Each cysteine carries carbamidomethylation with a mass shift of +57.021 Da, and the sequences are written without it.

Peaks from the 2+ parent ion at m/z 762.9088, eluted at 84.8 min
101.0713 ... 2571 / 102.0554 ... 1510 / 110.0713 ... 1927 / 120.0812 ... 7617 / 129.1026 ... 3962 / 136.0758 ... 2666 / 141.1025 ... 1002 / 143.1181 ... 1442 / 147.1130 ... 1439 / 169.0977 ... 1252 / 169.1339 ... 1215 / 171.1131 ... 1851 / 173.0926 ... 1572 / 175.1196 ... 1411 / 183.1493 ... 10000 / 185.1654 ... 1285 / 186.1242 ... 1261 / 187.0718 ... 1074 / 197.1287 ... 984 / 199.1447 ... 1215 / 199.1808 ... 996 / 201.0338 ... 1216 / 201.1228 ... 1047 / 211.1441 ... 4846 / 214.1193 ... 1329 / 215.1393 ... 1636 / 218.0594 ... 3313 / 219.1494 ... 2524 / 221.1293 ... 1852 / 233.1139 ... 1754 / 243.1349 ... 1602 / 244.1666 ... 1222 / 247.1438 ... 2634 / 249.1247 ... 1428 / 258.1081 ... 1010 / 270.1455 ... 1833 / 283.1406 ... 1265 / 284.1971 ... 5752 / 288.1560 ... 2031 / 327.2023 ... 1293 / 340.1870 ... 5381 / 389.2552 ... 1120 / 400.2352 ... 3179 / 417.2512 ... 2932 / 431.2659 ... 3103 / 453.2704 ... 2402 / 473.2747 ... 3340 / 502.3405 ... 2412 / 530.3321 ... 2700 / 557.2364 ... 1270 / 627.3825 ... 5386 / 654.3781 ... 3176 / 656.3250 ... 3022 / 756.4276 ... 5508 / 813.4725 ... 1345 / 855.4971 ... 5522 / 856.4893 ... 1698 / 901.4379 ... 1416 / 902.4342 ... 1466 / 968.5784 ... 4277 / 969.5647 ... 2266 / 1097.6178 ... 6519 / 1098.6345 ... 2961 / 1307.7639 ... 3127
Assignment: GCPIELVEPEILR
Confidence in the match: 99%
PTMs: only the fixed ones
Chemical formula: C67H113N17O21S
Monoisotopic mass: 1523.8018 Da
Error: +0.8 ppm
Matched intensity: 32%
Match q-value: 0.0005
Residues whose order the peaks leave open: G1-C2, P3-I4, E10-L12
Peaks accounted for: 1097.6178 is y(9), 855.4971 is y(7), 756.4276 is y(6), 627.3825 is y(5), 340.1870 is int PIE, 968.5784 is y(8), 218.0594 is b(2), 654.3781 is y(11)++, 1307.7639 is y(11), 530.3321 is y(4), 453.2704 is int PIEL, 102.0554 is imm E, 175.1196 is y(1), 557.2364 is b(5)

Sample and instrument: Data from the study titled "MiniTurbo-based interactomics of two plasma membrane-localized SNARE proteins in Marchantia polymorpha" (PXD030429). Taxonomy: Marchantia polymorpha. Proteins were digested with trypsin. MS instrument: Q Exactive | fragmentation: HCD.